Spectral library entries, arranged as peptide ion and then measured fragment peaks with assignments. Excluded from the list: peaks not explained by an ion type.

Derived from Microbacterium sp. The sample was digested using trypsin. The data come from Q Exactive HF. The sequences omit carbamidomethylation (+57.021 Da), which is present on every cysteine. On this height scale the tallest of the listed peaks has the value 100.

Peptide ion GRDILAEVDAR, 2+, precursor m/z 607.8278
84.045 2 immonium E-18
86.097 27 immonium L/I
158.092 3 y1-17
175.119 20 y1
197.103 8 b2-17
214.130 6 b2
229.129 2 y2-17
246.156 100 y2
300.155 2 internal-AEV
312.128 3 b3-17
660.334 3 y6
755.401 6 b7
773.413 10 y7
886.502 2 y8
969.498 53 b9
Chance of being right: 0.98

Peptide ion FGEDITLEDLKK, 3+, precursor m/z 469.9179
102.055 7 immonium E
120.081 100 immonium F
129.103 30 y1-18
130.087 6 y1-17
147.114 10 y1
159.077 5 internal-GE-28
177.102 6 a2
187.072 9 internal-GE
187.144 7 internal-IT-28
205.098 8 b2
215.140 4 internal-IT
227.067 1 internal-ED-18
242.187 4 internal-LK
245.077 6 internal-ED
275.208 6 y2
302.099 14 internal-GED
312.156 3 internal-DIT-18
330.166 1 internal-DIT
334.142 2 b3
358.161 5 internal-EDI
388.293 5 y3
443.251 1 internal-DITL
449.170 9 b4
459.210 2 internal-EDIT
503.323 5 y4
614.353 1 y5-18
632.365 10 y5
645.287 1 b6-18
745.445 7 y6
846.493 9 y7
959.571 1 y8
1074.616 1 y9
Chance of being right: 0.99